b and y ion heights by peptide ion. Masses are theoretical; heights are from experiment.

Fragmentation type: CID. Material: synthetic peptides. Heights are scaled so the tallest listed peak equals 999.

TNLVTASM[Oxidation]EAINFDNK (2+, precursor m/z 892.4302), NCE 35
261.156 40 y2
329.182 150 b3
376.183 140 y3
428.250 140 b4
523.251 280 y4
529.298 60 b5
592.766 10 y10++
600.335 100 b6
628.285 90 y11++
637.294 999 y5
678.809 20 y12++
687.367 50 b7
728.343 50 y13++
750.378 290 y6
784.885 110 y14++
821.415 190 y7
834.403 50 b8
950.458 180 y8
963.445 80 b9
1034.482 150 b10
1097.493 120 y9
1147.566 440 b11
1184.525 400 y10
1255.562 210 y11
1261.609 170 b12
1356.610 579 y12
1408.678 150 b13
1455.678 90 y13
1523.705 70 b14
1568.762 20 y14
1637.748 30 b15

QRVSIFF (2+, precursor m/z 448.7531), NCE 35
166.086 539 y1
285.167 70 b2
313.155 490 y2
366.214 320 b6++
384.235 30 b3
384.724 10 y6++
426.239 150 y3
471.267 30 b4
513.271 10 y4
584.352 460 b5
612.339 60 y5
731.420 999 b6
768.440 10 y6

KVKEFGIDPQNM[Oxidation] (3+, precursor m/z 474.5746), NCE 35
166.053 50 y1
228.171 10 b2
280.096 160 y2
345.203 20 b6++
356.266 10 b3
401.745 60 b7++
408.155 20 y3
459.258 310 b8++
505.208 90 y4
507.785 10 b9++
571.814 609 b10++
597.777 20 y10++
620.234 120 y5
628.835 999 b11++
632.377 30 b5
647.311 30 y11++
689.398 20 b6
802.482 20 b7
917.509 30 b8

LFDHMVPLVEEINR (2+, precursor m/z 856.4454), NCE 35
402.246 20 y3
485.272 30 y8++
513.246 40 b4
531.289 40 y4
644.286 200 b5
660.331 60 y5
668.856 90 y11++
726.369 80 y12++
743.354 529 b6
759.400 30 y6
799.903 50 y13++
840.407 20 b7
872.484 20 y7
953.491 20 b8
969.536 999 y8
1052.560 40 b9
1068.605 300 y9
1181.602 20 b10
1199.645 130 y10